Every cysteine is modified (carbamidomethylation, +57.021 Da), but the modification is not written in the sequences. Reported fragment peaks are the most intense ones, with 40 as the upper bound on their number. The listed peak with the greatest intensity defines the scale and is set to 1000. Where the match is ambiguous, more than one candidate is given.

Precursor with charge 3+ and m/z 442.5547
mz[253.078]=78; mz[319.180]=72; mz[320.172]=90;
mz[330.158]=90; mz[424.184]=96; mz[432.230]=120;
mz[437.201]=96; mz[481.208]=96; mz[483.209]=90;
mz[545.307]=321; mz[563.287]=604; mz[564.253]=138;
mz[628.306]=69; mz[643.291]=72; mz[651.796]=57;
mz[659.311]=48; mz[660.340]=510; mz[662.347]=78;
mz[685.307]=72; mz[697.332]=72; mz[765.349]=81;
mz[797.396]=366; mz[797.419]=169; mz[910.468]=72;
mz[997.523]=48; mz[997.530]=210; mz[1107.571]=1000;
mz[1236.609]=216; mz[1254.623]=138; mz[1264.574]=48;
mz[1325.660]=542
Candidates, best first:
1. AEQSLHDLQER (99%)
Monoisotopic mass: 1324.6371 Da | Explained intensity: 68% | Backbone bonds with an ion: 8 of 10 | Stretches of unproven order: Q9-R11
Fragment ions:
432.230 → y3
545.307 → y4
563.287 → y9^2
660.340 → y5
797.396 → y6
910.468 → y7
997.523 → y8
1107.571 → y9-H2O
1236.609 → y10-H2O
1254.623 → y10
1325.660 → p

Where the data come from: The sample analysed here came from Xenopus laevis. Sample conditions: material: chromatin immunoprecipitate from sperm nuclei replicated in egg extract; extract: formaldehyde cross-linked chromatin immunoprecipitation, in-gel tryptic digest. Cleaved with trypsin. The peptides were measured on TripleTOF 4600.